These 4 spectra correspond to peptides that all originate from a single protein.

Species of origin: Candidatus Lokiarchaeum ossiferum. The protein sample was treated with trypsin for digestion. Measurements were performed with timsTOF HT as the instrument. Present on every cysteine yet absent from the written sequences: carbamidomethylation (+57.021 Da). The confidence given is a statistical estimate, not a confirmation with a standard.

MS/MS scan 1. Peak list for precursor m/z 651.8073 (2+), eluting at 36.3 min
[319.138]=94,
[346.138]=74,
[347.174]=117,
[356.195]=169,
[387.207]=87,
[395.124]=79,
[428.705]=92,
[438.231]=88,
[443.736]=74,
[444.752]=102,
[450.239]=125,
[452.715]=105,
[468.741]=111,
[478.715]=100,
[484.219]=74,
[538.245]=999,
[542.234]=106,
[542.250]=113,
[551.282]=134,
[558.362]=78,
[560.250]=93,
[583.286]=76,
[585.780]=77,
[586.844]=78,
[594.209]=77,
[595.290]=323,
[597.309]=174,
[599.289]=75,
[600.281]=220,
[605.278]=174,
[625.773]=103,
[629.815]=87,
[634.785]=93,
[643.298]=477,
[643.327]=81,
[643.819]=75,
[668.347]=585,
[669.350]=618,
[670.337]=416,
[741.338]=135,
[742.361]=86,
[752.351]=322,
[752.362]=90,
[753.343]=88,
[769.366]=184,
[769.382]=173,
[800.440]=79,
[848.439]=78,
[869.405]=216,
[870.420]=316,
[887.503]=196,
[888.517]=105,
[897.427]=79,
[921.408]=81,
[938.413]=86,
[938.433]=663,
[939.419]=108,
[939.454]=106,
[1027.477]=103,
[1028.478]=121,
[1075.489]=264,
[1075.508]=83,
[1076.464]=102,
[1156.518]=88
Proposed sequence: NIHWFAEEEK
Estimated probability: 99%
Next best: none
Labelled peaks: 605.278 y5, 752.351 y6, 938.433 y7, 1075.489 y8, 538.245 y8(2+), 551.282 b4, 769.382 b6, 1027.477 b8, 1156.518 b9, 921.408 y7-NH3, 585.780 y9-H2O(2+), 643.298 parent-NH3(2+), 1028.478 b8 isotope

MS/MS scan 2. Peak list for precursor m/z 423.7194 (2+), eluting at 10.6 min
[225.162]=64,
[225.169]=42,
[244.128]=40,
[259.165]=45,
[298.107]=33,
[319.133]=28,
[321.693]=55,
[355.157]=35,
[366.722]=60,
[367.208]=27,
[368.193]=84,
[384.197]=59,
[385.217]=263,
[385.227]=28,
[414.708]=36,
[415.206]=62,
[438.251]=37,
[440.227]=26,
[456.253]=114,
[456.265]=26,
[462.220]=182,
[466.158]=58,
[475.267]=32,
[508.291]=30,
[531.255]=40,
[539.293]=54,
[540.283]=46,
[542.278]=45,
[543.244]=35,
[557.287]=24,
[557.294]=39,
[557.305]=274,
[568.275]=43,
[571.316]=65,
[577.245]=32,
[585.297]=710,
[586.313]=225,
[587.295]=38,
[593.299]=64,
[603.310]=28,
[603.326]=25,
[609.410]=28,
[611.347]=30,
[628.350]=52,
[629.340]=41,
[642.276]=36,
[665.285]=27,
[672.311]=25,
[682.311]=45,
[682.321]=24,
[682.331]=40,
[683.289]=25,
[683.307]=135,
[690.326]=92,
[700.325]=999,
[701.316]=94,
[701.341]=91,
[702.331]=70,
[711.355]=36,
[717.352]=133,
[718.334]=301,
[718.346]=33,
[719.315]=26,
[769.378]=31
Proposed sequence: RIDAEDK
Estimated probability: 99%
Next best: none
Labelled peaks: 462.220 y4, 577.245 y5, 690.326 y6, 385.217 b3, 456.253 b4, 585.297 b5, 700.325 b6, 244.128 y2-H2O, 672.311 y6-H2O, 367.208 b3-H2O, 368.193 b3-NH3, 438.251 b4-H2O, 568.275 b5-NH3, 682.311 b6-H2O, 683.307 b6-NH3, 557.305 a5, 414.708 parent-H2O(2+), 415.206 parent-NH3(2+)

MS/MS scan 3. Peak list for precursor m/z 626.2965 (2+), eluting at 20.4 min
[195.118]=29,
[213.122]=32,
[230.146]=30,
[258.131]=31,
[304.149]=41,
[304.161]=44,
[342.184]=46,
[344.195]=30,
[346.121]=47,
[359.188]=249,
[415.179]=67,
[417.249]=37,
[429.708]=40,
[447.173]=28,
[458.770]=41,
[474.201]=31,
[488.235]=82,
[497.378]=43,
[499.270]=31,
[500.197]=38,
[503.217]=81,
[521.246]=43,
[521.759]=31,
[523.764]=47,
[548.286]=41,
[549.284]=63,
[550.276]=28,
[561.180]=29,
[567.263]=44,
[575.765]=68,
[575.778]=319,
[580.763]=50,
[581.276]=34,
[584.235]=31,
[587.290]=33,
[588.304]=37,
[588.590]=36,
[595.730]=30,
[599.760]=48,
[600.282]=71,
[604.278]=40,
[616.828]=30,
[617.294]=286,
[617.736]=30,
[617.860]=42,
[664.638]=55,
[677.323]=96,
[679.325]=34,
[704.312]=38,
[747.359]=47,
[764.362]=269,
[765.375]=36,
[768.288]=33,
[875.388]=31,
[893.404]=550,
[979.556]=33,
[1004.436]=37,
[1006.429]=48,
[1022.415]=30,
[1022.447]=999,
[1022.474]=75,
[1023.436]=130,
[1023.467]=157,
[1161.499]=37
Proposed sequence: TKEESEMLER
Estimated probability: 99%
Next best: none
Labelled peaks: 304.161 y2, 417.249 y3, 548.286 y4, 677.323 y5, 764.362 y6, 893.404 y7, 1022.447 y8, 575.778 y9(2+), 230.146 b2, 359.188 b3, 488.235 b4, 704.312 b6, 875.388 y7-H2O, 1004.436 y8-H2O, 503.217 y8-NH3(2+), 567.263 y9-NH3(2+), 213.122 b2-NH3, 617.294 parent-H2O(2+)

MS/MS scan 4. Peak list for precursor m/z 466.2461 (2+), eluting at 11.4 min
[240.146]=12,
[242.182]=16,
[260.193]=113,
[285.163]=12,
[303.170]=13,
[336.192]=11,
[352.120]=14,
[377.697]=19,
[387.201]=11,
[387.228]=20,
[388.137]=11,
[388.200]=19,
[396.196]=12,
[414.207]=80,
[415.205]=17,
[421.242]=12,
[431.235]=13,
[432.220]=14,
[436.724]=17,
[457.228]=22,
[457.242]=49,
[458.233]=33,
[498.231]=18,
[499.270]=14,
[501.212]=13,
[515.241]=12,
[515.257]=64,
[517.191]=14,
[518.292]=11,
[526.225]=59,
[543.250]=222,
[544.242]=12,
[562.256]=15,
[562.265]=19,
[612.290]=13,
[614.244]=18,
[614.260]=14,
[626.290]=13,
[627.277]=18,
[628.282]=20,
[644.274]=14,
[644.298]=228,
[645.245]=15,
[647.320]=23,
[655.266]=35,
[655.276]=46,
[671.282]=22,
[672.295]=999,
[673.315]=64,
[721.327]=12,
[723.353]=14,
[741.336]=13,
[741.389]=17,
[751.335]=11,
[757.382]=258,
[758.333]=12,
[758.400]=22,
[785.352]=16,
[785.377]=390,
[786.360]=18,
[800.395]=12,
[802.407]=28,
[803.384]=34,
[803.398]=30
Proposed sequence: RQEEELK
Estimated probability: 99%
Next best: none
Labelled peaks: 260.193 y2, 518.292 y4, 647.320 y5, 388.200 y6(2+), 285.163 b2, 414.207 b3, 543.250 b4, 672.295 b5, 785.377 b6, 757.382 y6-H2O, 396.196 b3-H2O, 526.225 b4-NH3, 655.266 b5-NH3, 515.257 a4, 644.298 a5, 457.242 parent-H2O(2+), 388.137 internal-EEE

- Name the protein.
  Tetratricopeptide repeat protein (NEF87_004034, A0ABY6HYW2).